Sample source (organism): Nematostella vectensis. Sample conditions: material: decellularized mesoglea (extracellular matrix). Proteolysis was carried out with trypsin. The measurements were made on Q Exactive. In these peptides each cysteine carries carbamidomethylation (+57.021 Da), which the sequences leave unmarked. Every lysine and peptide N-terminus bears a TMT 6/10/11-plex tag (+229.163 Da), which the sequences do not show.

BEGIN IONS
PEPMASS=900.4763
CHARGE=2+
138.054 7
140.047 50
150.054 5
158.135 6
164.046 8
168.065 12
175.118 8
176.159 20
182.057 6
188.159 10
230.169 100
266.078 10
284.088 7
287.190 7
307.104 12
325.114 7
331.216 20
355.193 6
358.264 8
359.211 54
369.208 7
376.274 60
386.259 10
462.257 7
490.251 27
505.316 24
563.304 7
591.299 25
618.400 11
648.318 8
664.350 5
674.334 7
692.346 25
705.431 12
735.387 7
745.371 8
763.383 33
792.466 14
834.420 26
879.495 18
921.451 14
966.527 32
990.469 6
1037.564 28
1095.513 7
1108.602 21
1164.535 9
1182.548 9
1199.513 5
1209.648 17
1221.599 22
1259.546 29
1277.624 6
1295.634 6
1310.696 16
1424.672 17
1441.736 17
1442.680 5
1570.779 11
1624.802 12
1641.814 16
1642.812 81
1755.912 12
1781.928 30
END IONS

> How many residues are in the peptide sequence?
Length: 13 residues.

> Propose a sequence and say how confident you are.
EMTTAASSSSLEK, probability 0.99

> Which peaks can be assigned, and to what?
cleaved tag = 230.169, a1 = 331.216, y1-H2O = 358.264, b1 = 359.211, y1 = 376.274, a2 = 462.257, b2 = 490.251, y2 = 505.316, a3 = 563.304, b3 = 591.299, y3 = 618.400, a4 = 664.350, b4-H2O = 674.334, b4 = 692.346, y4 = 705.431, a5 = 735.387, b5-H2O = 745.371, b5 = 763.383, y5 = 792.466, b6 = 834.420, y6 = 879.495, b7 = 921.451, y7 = 966.527, b8-H2O = 990.469, y8 = 1037.564, b9 = 1095.513, y9 = 1108.602, b10-H2O = 1164.535, b10 = 1182.548, y10 = 1209.648, b11-H2O = 1277.624, b11 = 1295.634, y11 = 1310.696, b12 = 1424.672, y12 = 1441.736

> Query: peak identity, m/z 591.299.
The peak at m/z 591.299 belongs to b3, i.e. the first 3 residues (EMT), charge 1+.

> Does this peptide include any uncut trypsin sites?
None present.

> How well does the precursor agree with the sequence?
The m/z calculates to 900.4767, so the error is -0.4 ppm.